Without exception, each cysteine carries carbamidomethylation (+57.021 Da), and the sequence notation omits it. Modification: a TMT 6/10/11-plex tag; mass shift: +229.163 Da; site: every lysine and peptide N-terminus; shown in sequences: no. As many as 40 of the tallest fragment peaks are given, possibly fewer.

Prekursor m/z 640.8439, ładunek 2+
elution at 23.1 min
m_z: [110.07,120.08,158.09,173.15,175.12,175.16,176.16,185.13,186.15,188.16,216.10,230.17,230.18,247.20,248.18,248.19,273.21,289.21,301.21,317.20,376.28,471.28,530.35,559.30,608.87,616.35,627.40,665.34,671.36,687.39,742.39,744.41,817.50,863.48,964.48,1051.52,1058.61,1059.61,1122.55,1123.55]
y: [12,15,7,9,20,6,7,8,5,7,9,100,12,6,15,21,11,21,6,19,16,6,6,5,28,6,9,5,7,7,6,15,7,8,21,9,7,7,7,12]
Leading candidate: SPTTAGFSQR
Chance of being right: 0.99
Could also be: none found
Theoretical neutral mass: 1279.6724 Da | Mass error: +0.7 ppm | Explained intensity: 46% | Backbone bonds with an ion: 5 of 9 | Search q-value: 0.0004 | Protein: C-Jun-amino-terminal kinase-interacting protein 3 (MAPK8IP3, Q9UPT6) | Protein positions: 602-611 | Species: Homo sapiens | Stretches of unproven order: P2-T4, F7-Q9
Identified fragments: 120.08 imm F, 158.09 y1-NH3, 175.12 y1, 230.17 whole tag, 289.21 a1, 317.20 b1, 616.35 b4, 665.34 y6, 687.39 b5, 744.41 b6, 964.48 y9

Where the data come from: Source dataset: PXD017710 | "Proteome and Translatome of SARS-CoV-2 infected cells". The sample was taken from Homo sapiens. Experimental condition: run type: fraction series; material: cells; fraction: 5. For digestion, trypsin was used. Mass spectrometer: Q Exactive HF. Fragmentation method: HCD.